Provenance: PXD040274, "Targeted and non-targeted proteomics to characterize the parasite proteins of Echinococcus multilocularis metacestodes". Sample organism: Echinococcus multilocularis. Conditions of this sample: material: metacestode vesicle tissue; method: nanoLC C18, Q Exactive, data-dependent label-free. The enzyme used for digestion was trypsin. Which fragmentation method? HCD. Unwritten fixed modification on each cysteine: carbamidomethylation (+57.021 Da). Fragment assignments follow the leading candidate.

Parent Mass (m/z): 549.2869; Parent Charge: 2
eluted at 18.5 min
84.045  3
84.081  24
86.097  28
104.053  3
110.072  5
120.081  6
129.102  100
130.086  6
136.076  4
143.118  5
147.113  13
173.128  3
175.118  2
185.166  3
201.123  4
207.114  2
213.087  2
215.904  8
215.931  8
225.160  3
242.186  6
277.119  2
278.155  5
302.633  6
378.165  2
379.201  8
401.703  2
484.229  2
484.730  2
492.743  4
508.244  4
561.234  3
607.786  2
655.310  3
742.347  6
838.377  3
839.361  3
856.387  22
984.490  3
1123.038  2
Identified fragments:
* 147.11 = y1 +K
* 278.16 = y2 +M
* 379.20 = y3 +T
* 508.24 = y4 +E
* 655.31 = y5 +F
* 742.35 = y6 +S
* 856.39 = y7 +N
* 984.49 = y8 +K
* 492.74 = y8²⁺
* 242.19 = b2 +LK
* 129.10 = y1-H2O
* 130.09 = y1-NH3
* 838.38 = y7-H2O
* 839.36 = y7-NH3
* 484.23 = y8-NH3²⁺
* 225.16 = b2-NH3
* 401.70 = b7-H2O²⁺
* 277.12 = internal FE
* 378.17 = internal FET
* 84.05 = imm(E-H2O)
* 84.08 = imm(K-NH3)
* 86.10 = imm(L/I)
* 104.05 = imm(M)
* 120.08 = imm(F)
Suggested sequence: LKNSFETMK - 99%
Modifications: none; Monoisotopic mass: 1096.5587 Da; Matched intensity: 82%; Bond coverage: 8 of 8; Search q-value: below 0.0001; Observed mass: 1096.559 Da